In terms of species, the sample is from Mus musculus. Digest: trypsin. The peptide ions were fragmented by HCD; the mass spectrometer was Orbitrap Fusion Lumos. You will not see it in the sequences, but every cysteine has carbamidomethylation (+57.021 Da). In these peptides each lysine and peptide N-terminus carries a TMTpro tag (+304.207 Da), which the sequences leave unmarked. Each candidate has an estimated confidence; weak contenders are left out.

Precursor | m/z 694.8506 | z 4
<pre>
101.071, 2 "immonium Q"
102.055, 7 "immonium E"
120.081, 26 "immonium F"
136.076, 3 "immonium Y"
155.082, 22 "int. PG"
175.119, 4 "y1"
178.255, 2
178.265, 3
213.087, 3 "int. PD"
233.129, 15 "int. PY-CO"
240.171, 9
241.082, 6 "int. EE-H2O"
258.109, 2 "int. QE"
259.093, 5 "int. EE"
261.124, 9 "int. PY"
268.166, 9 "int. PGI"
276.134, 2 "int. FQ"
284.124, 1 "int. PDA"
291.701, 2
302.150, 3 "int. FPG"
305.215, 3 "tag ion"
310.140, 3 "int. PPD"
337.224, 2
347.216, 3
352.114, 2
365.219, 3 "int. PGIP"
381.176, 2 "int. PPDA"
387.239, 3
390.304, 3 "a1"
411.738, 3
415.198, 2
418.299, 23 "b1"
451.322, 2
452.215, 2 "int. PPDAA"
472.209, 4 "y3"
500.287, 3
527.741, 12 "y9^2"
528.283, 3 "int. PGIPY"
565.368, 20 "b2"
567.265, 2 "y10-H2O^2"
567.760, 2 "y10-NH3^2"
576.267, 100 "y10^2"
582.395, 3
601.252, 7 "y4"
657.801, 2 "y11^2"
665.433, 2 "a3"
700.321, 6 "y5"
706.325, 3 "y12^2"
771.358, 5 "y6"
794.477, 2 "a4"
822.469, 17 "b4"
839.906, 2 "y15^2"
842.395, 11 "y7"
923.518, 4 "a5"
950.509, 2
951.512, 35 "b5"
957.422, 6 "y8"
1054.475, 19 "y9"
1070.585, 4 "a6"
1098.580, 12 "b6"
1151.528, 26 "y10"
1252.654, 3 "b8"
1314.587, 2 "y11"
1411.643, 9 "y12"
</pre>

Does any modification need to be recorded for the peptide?
Negative.

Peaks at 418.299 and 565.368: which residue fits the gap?
A residue mass of 147.068, that of phenylalanine (F), matches the observed gap of 147.069.

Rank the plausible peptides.
LFQEEFPGIPYPPDAAVECHR - very high

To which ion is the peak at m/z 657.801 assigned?
The ion observed at m/z 657.801 is y11^2. It represents the last 11 residues (YPPDAAVECHR), charge 2+.

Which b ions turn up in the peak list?
b1, b2, b4, b5, b6 and b8.